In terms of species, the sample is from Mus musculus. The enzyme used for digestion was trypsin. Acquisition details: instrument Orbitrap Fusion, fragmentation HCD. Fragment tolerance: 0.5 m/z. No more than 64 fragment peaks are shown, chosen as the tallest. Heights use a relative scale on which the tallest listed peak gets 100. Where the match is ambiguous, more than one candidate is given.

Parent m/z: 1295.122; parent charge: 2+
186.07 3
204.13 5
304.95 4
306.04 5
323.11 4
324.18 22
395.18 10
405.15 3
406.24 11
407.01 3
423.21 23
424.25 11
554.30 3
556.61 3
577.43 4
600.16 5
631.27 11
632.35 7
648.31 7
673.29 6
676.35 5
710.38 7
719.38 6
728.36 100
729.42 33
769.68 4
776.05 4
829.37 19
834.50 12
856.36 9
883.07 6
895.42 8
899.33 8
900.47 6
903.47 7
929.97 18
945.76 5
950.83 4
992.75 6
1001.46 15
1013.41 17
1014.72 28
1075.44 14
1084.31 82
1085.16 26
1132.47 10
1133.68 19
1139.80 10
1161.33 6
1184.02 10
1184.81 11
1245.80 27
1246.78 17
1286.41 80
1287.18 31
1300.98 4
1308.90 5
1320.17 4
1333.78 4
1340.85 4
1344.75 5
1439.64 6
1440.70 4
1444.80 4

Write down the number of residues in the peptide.
Its length is 26 residues.

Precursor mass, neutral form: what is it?
The expression (m/z − 1.00728) × 2 evaluates to 2588.229 Da.

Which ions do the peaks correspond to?
- b3-H2O, 306.04
- b3, 324.18
- a4, 395.18
- b4-H2O, 405.15
- y4, 406.24
- b4, 423.21
- b6, 577.43
- y6, 631.27
- b7, 648.31
- y7-H2O, 710.38
- b8, 719.38
- y7, 728.36
- y7 isotope, 729.42
- y8, 829.37
- b9, 856.36
- y10, 1001.46
- y22^2+, 1084.31
- y11, 1132.47
- y23^2+, 1133.68
- y12, 1245.80
- y12 isotope, 1246.78
- precursor-H2O^2+, 1286.41
- b14, 1344.75
- b15-H2O, 1439.64

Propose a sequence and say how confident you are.
EGHVPGAAHSEGSQIMTATPPQTSAK, firm, 99%

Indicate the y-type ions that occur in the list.
y4, y6, y7, y8, y10, y11, y12, y22 and y23.

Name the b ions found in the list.
b3, b4, b6, b7, b8, b9 and b14.

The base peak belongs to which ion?
Ion: y7. m/z: 728.36. Corresponds to the last 7 residues (PPQTSAK), charge 1+.

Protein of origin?
Protein Shroom3 (Shroom3, Q9QXN0), residues 1571 to 1596.